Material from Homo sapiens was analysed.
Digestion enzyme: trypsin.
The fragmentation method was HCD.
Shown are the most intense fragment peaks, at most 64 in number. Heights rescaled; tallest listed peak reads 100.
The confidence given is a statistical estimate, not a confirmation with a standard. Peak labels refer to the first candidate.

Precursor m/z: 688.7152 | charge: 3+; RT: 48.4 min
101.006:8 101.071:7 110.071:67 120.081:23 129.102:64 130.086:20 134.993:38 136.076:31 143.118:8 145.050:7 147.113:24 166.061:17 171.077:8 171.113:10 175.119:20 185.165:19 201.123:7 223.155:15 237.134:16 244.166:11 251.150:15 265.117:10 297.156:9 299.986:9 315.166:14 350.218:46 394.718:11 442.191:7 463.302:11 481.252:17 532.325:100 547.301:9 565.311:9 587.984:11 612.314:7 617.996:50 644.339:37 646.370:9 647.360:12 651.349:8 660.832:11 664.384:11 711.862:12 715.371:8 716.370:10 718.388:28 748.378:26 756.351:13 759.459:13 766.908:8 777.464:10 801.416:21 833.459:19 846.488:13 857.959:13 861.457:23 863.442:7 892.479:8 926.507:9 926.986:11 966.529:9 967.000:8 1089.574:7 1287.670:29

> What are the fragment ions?
175.119 [y1 +R], 532.325 [y4 +PFL], 647.360 [y5 +D], 718.388 [y6 +A], 846.488 [y7 +K], 1089.574 [y9 +NE], 1287.670 [y11 +PT], 644.339 [y11++], 801.416 [y14++ +NSI], 857.959 [y15++ +I], 617.996 [y16+++ +H], 350.218 [b3 +IVH], 463.302 [b4 +I], 664.384 [b6 +NS], 777.464 [b7 +I], 766.908 [b14++], 646.370 [b6-H2O], 759.459 [b7-H2O], 185.165 [a2], 201.123 [internal SI], 223.155 [internal HI-CO], 237.134 [internal VH], 251.150 [internal HI], 297.156 [internal INS-H2O], 315.166 [internal INS], 442.191 [internal PTNE], 110.071 [imm. H], 120.081 [imm. F]

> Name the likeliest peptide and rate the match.
IVHINSIPTNEKADPFLR [99%]